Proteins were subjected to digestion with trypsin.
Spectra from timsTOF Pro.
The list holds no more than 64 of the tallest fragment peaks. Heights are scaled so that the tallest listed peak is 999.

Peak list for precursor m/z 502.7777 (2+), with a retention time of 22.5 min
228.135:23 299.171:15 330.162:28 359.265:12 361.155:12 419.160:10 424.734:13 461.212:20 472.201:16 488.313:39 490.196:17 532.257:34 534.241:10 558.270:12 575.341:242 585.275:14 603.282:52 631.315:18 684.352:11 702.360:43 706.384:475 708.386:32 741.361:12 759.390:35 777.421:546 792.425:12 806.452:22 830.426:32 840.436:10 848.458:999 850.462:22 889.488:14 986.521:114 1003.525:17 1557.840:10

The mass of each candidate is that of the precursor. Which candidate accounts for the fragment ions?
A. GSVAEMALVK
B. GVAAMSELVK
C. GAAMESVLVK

Pick B, GVAAMSELVK. The b and y ions that match come to 1 for A, 9 for B and 1 for C.

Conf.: confident
Peak identities: 848.458 is y8, 777.421 is y7, 706.384 is y6, 575.341 is y5, 488.313 is y4, 228.135 is b3, 461.212 is internal-MSEL, 299.171 is b4, 424.734 is y8(2+), 359.265 is y3, 741.361 is b8-H2O, 361.155 is internal-AAMS, 419.160 is internal-AMSE, 840.436 is b9-H2O